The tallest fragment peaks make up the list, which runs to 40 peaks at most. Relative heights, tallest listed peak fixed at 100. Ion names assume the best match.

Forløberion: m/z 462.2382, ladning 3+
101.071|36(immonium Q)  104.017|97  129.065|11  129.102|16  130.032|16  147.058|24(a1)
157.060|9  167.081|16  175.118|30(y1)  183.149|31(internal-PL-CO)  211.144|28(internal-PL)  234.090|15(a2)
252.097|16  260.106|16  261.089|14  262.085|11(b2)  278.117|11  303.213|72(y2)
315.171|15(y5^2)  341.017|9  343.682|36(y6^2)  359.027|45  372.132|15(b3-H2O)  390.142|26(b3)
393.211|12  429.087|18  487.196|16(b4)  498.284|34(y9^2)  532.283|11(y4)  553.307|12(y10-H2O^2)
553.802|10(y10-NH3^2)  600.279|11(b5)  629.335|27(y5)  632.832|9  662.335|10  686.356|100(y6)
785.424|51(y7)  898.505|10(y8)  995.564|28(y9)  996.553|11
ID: C[Propionamide]SQPLVGPNDKR - 0.75

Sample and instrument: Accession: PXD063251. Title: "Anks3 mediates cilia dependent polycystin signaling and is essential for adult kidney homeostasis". organism=Mus musculus. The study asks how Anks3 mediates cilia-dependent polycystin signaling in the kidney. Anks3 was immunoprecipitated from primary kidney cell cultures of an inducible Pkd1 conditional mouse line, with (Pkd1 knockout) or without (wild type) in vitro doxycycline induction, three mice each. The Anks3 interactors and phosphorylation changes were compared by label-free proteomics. Sample details: strain: Pkd1 flox/flox; Pax8rtTA; TetOCre; material: primary kidney cell culture; extract: anti-Anks3 immunoprecipitate, 75 kDa gel band. The peptides come from proteins digested with trypsin. These spectra were measured on Q Exactive Plus.